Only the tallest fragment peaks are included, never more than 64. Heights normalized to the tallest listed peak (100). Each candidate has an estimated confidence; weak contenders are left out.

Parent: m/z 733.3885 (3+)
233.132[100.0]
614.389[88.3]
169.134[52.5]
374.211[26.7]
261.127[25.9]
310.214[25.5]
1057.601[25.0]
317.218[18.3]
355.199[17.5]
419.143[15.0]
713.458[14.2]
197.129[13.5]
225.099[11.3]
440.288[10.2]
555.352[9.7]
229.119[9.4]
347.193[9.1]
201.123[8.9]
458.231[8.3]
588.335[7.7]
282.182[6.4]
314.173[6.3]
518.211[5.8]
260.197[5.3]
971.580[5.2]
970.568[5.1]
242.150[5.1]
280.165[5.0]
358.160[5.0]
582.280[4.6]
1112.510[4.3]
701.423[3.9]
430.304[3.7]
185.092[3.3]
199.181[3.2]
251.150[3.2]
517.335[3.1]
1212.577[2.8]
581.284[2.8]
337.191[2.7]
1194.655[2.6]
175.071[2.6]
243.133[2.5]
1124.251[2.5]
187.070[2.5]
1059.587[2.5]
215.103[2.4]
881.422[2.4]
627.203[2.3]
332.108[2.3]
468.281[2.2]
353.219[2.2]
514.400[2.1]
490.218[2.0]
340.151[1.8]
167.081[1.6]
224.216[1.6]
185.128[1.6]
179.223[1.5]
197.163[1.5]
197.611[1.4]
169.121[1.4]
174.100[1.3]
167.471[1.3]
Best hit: M(ox)LISSEDVLHSWAVPSLGLK (confidence 99%)
Modifications: oxidation on M1 | Calculated monoisotopic mass: 2197.1453 Da | Matched intensity: 68% | Bond coverage: 11 of 19 | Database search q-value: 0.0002 | Observed mass: 2197.144 Da | Order not fixed by the main ion series: M1-L2, S4-L9, W12-A13, L19-K20
Identified fragments:
260.197: y(2)
317.218: y(3)
430.304: y(4)
517.335: y(5)
614.389: y(6)
713.458: y(7)
970.568: y(9)
1057.601: y(10)
1194.655: y(11)
261.127: b(2)
374.211: b(3)
197.129: b(2)-CH4SO
310.214: b(3)-CH4SO
233.132: a(2)
167.081: int. PS-H2O
175.071: int. SS
185.092: int. PS
201.123: int. IS
215.103: int. DV
225.099: int. HS
251.150: int. LH
332.108: int. SED
355.199: int. AVPS
419.143: int. SSED
468.281: int. PSLGL

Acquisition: The sample material stems from Mus musculus. Protease for the digest: trypsin. Note that the instrument was Q Exactive. Multiply charged fragments may be listed at their singly charged m/z, since the data were charge-deconvoluted.